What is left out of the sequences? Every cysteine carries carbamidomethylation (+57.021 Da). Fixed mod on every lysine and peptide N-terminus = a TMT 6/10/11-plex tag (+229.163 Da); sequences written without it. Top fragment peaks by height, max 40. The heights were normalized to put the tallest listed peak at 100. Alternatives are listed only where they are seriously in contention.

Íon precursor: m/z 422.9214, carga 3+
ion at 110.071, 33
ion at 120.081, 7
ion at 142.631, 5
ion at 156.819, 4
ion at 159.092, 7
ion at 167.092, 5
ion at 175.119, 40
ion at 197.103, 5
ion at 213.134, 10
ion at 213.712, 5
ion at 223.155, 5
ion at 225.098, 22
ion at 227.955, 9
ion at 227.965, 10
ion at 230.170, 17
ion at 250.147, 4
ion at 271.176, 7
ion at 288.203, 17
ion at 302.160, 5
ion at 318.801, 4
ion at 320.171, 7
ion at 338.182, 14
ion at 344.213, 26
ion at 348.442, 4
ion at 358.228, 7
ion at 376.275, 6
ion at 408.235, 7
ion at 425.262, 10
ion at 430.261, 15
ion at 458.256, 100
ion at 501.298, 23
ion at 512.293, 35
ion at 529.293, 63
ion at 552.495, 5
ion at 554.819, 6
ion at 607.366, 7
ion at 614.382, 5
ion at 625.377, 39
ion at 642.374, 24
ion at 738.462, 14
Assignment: NNALLSHLR [0.99]
Molecular formula: C52[13C]4H96N17[15N]O15 | Calculated mass: 1265.7407 Da | Error: +1.3 ppm | Backbone bonds with an ion: 8 of 8 | Source protein: Chloride intracellular channel Clic (Clic, Q9VY78) | Location: 144-152 | Organism: Drosophila melanogaster | Neutral mass: 1265.742 Da | Residues the ladder does not order: none
Annotation:
ion at 110.071, 33 imm H
ion at 120.081, 7 n/a
ion at 142.631, 5 n/a
ion at 156.819, 4 n/a
ion at 159.092, 7 n/a
ion at 167.092, 5 n/a
ion at 175.119, 40 y1
ion at 197.103, 5 int. SH-CO
ion at 213.134, 10 y3^2
ion at 213.712, 5 n/a
ion at 223.155, 5 n/a
ion at 225.098, 22 int. SH
ion at 227.955, 9 n/a
ion at 227.965, 10 n/a
ion at 230.170, 17 whole tag
ion at 250.147, 4 n/a
ion at 271.176, 7 y2-NH3
ion at 288.203, 17 y2
ion at 302.160, 5 n/a
ion at 318.801, 4 n/a
ion at 320.171, 7 int. LSH-H2O
ion at 338.182, 14 int. LSH
ion at 344.213, 26 b1
ion at 348.442, 4 n/a
ion at 358.228, 7 n/a
ion at 376.275, 6 n/a
ion at 408.235, 7 y3-NH3
ion at 425.262, 10 y3
ion at 430.261, 15 a2
ion at 458.256, 100 b2
ion at 501.298, 23 a3
ion at 512.293, 35 y4
ion at 529.293, 63 b3
ion at 552.495, 5 n/a
ion at 554.819, 6 n/a
ion at 607.366, 7 y5-H2O
ion at 614.382, 5 a4
ion at 625.377, 39 y5
ion at 642.374, 24 b4
ion at 738.462, 14 y6

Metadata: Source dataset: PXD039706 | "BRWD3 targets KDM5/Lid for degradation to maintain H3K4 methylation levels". The sample is from Drosophila melanogaster. Sample conditions: material: embryos; time: 18-24 h after egg laying; extract: anti-HA immunoprecipitation; mixed conditions: BRWD3-HA IP and Oregon-R control IP, 3 replicates each. Enzyme used for proteolysis: trypsin. Fragmentation by HCD; spectra measured on Orbitrap Fusion.